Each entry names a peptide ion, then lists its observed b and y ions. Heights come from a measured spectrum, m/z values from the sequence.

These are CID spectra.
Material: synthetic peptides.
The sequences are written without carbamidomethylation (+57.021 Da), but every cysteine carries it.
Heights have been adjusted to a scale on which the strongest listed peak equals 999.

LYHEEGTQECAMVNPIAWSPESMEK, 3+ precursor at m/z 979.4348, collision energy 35
407.196 20 y3
414.214 10 b3
494.228 60 y4
497.221 10 y8^2
532.740 10 y9^2
543.256 20 b4
544.238 20 b9^2
623.271 50 y5
624.253 40 b10^2
637.808 170 y11^2
659.772 100 b11^2
672.299 60 b5
694.829 180 y12^2
720.323 450 y6
725.292 170 b12^2
729.320 10 b6
744.364 50 y13^2
774.827 150 b13^2
807.355 999 y7
830.368 60 b7
831.848 240 b14^2
845.402 80 y15^2
880.374 130 b15^2
925.418 70 y16^2
936.916 250 b16^2
958.427 190 b8
972.435 10 b17^2
993.435 619 y8
1053.968 20 y18^2
1064.472 440 y9
1065.475 789 b18^2
1087.469 70 b9
1108.991 200 b19^2
1157.517 40 b20^2
1177.556 140 y10
1197.524 20 y21^2
1222.038 10 b21^2
1247.500 60 b10
1265.554 50 b22^2
1274.609 649 y11
1318.537 70 b11
1330.575 50 y23^2
1388.651 390 y12
1395.596 130 b24^2
1412.107 30 y24^2
1449.577 80 b12
1487.720 40 y13
1548.646 140 b13
1618.760 30 y14
1662.689 80 b14
1689.797 10 y15

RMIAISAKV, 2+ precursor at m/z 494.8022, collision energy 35
246.181 100 y2
288.149 20 b2
317.218 30 y3
336.697 10 b6^2
401.233 20 b3
404.250 80 y4
436.263 120 b8^2
472.270 150 b4
517.334 10 y5
585.354 300 b5
588.372 10 y6
672.386 210 b6
701.456 20 y7
743.423 999 b7
832.496 10 y8
871.518 70 b8

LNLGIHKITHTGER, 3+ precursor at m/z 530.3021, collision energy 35
175.119 40 y1
228.134 280 b2
300.148 40 y5^2
341.218 80 b3
350.672 40 y6^2
361.183 70 y3
398.240 60 b4
407.214 20 y7^2
445.285 80 b8^2
462.231 120 y4
471.262 60 y8^2
495.808 40 b9^2
511.324 80 b5
539.791 200 y9^2
564.338 70 b10^2
596.333 110 y10^2
599.290 100 y5
614.862 60 b11^2
624.844 849 y11^2
643.372 10 b12^2
648.383 30 b6
681.386 999 y12^2
700.337 140 y6
707.894 90 b13^2
738.408 300 y13^2
776.478 30 b7
813.421 70 y7
889.562 30 b8
941.516 20 y8
990.609 20 b9

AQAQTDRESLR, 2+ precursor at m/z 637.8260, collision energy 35
200.103 220 b2
271.140 190 b3
288.203 130 y2
330.693 789 y5^2
375.235 599 y3
388.206 130 y6^2
399.199 120 b4
438.730 80 y7^2
494.228 90 b9^2
500.246 50 b5
502.760 110 y8^2
504.278 559 y4
538.278 370 y9^2
550.770 20 b10^2
602.307 50 y10^2
615.273 300 b6
660.379 999 y5
771.374 150 b7
775.406 50 y6
876.453 20 y7
900.417 549 b8
987.449 300 b9
1004.512 10 y8
1075.549 20 y9
1100.533 509 b10

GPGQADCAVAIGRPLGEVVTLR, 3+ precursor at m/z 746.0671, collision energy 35
340.162 80 b4
411.199 40 b5
492.298 30 y9^2
526.226 40 b6
570.348 40 y10^2
587.388 50 y5
598.859 380 y11^2
627.306 50 b13^2
655.401 160 y12^2
675.833 20 b14^2
686.256 30 b7
690.920 400 y13^2
716.430 20 y6
732.375 20 b15^2
740.454 80 y14^2
773.452 30 y7
775.972 90 y15^2
825.407 20 b17^2
856.362 410 b9
874.941 20 b18^2
913.501 669 y17^2
927.399 20 b10
949.020 999 y18^2
983.588 140 y9
1013.049 90 y19^2
1040.483 50 b11
1041.560 390 y20^2

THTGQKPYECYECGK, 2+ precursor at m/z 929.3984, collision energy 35
340.162 40 b3
364.165 90 y3
397.183 30 b4
493.208 40 y4
525.242 110 b5
653.337 200 b6
656.271 50 y5
667.281 20 y10^2
731.310 10 y11^2
747.820 10 b12^2
759.821 40 y12^2
810.345 330 y13^2
816.302 160 y6
827.835 70 b13^2
856.346 90 b14^2
878.875 120 y14^2
913.453 60 b8
945.344 60 y7
1042.495 100 b9
1108.407 20 y8
1202.526 40 b10
1205.460 999 y9
1333.555 190 y10
1365.589 80 b11
1461.614 10 y11
1494.632 160 b12
1518.635 220 y12
1619.683 130 y13
1654.662 10 b13

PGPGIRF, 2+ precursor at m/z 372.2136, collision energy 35
155.081 220 b2
166.086 30 y1
252.134 20 b3
289.674 90 b6^2
295.176 999 y5^2
309.156 10 b4
322.187 30 y2
323.687 50 y6^2
422.240 20 b5
435.271 30 y3
492.293 80 y4
589.346 609 y5
646.367 320 y6

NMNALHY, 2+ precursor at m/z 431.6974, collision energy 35
182.081 60 y1
246.091 330 b2
319.140 120 y2
341.160 50 b6^2
360.134 50 b3
374.676 240 y6^2
503.261 180 y4
544.255 30 b5
617.304 999 y5
681.314 70 b6
748.345 30 y6

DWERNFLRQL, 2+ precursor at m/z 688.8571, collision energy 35
302.114 10 b2
416.262 20 y3
473.783 120 y7^2
529.346 20 y4
538.304 20 y8^2
559.281 100 b8^2
587.257 30 b4
623.310 70 b9^2
631.344 999 y9^2
676.414 20 y5
790.457 40 y6
848.369 10 b6
961.453 30 b7